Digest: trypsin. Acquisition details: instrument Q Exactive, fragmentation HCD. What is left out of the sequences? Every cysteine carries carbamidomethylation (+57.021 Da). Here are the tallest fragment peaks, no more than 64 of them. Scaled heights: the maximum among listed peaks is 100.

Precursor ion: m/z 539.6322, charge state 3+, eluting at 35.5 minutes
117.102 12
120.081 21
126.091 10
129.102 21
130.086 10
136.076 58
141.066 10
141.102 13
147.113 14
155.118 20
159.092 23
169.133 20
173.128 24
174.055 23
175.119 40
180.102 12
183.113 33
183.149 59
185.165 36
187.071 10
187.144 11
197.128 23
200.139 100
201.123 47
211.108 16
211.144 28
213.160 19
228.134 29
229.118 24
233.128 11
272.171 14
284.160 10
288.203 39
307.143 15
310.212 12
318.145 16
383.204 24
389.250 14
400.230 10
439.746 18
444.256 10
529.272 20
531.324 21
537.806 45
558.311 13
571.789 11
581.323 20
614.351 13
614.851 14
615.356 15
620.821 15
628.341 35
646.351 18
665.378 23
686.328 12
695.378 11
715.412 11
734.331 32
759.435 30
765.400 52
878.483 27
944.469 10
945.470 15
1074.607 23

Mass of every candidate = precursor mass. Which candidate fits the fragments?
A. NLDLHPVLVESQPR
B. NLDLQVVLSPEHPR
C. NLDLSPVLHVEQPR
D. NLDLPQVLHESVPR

It is C, NLDLSPVLHVEQPR. b and y ion matches: 6 for A, 5 for B, 14 for C and 5 for D.

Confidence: high
Interpreted peaks: a2 at 200.14 | y6 at 765.40 | y9++ at 537.81 | y1 at 175.12 | y5 at 628.34 | b2 at 228.13 | y7 at 878.48 | y6++ at 383.20 | y9 at 1074.61 | y4 at 529.27 | y10++ at 581.32 | y7++ at 439.75 | b2-NH3 at 211.11 | y2 at 272.17 | internal PVL at 310.21 | y12++ at 695.38 | y3 at 400.23 | internal SPV at 284.16